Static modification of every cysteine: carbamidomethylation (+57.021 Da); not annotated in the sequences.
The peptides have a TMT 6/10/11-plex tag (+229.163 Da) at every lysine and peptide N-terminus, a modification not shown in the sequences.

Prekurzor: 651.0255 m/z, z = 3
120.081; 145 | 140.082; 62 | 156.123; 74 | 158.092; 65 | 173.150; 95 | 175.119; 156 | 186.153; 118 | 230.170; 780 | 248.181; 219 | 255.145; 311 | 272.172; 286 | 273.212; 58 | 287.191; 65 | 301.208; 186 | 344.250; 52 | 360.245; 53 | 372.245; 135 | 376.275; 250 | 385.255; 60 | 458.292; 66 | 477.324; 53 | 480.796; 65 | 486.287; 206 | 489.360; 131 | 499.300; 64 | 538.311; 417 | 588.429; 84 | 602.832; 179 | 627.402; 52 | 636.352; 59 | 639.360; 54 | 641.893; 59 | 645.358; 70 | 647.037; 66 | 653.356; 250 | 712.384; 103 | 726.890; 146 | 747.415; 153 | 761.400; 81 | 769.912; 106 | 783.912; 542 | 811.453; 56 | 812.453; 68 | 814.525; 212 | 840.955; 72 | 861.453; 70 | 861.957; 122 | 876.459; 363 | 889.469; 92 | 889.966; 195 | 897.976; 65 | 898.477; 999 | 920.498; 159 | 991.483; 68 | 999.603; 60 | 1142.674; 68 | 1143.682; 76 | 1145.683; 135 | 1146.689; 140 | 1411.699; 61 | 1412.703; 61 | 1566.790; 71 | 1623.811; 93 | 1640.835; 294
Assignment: GTSQKDETFNLPR [almost certain]
Modified residues: only the fixed ones | Calculated monoisotopic mass: 1950.0576 Da | Mass error: -1.5 ppm | Matched intensity: 43% | Organism: Homo sapiens | Neutral mass: 1950.055 Da | Residues the ladder does not order: T2-K5
Ion assignments: 175.12 y1, 272.17 y2, 385.26 y3, 499.30 y4, 747.42 y6, 876.46 y7, 991.48 y8, 287.19 b1, 480.80 b5²⁺, 538.31 b6²⁺, 602.83 b7²⁺, 653.36 b8²⁺, 726.89 b9²⁺, 783.91 b10²⁺, 158.09 y1-NH3, 255.15 y2-NH3, 360.25 a2, 120.08 imm. F, 230.17 cleaved tag

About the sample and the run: The sample material stems from Homo sapiens. Peptides were generated by digestion with trypsin. For these measurements the instrument was Q Exactive and fragmentation was done by HCD.